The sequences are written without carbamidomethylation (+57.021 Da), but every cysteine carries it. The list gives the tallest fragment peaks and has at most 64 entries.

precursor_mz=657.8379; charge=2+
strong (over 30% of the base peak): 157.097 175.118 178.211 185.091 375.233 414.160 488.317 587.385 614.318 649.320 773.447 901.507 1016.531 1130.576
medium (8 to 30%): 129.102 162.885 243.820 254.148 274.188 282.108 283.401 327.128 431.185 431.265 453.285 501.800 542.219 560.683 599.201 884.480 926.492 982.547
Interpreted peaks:
175.118 → y1 +R
274.188 → y2 +V
375.233 → y3 +T
488.317 → y4 +I
587.385 → y5 +V
773.447 → y7 +DA
901.507 → y8 +Q
1016.531 → y9 +D
1130.576 → y10 +N
614.318 → y11++ +P
185.091 → b2 +SP
414.160 → b4 +ND
542.219 → b5 +Q
884.480 → y8-NH3
282.108 → b3-NH3
157.097 → a2
649.320 → p-NH3++
327.128 → int PND
Likeliest peptide: SPNDQDAVITVR
Confidence: almost certain
Theoretical neutral mass: 1313.6575 Da
Cleavages seen: 10 of 11
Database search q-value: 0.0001
Protein: histidine kinase (MSMEG_5663, A0R408)
Neutral mass: 1313.661 Da
Order taken from the database: D6-A7

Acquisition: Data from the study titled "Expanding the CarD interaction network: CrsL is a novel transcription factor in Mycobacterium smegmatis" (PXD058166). Sample origin: Mycolicibacterium smegmatis. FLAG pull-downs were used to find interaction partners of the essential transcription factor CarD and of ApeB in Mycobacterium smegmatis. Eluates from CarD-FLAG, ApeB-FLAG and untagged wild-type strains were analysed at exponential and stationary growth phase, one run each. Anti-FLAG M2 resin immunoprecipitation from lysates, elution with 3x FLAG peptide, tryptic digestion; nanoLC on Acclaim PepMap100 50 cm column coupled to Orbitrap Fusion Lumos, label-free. The sample: material: cells; genotype: ApeB-FLAG; treatment: anhydrotetracycline induction; dose: 10 ng/mL anhydrotetracycline; time: stationary phase (24 h); medium: Middlebrook 7H9 with 0.2% glycerol and 0.05% Tween 80; extract: anti-FLAG immunoprecipitation eluate. Proteins were cut into peptides with trypsin. The mass spectrometer used was Orbitrap Fusion Lumos, with HCD as the fragmentation method.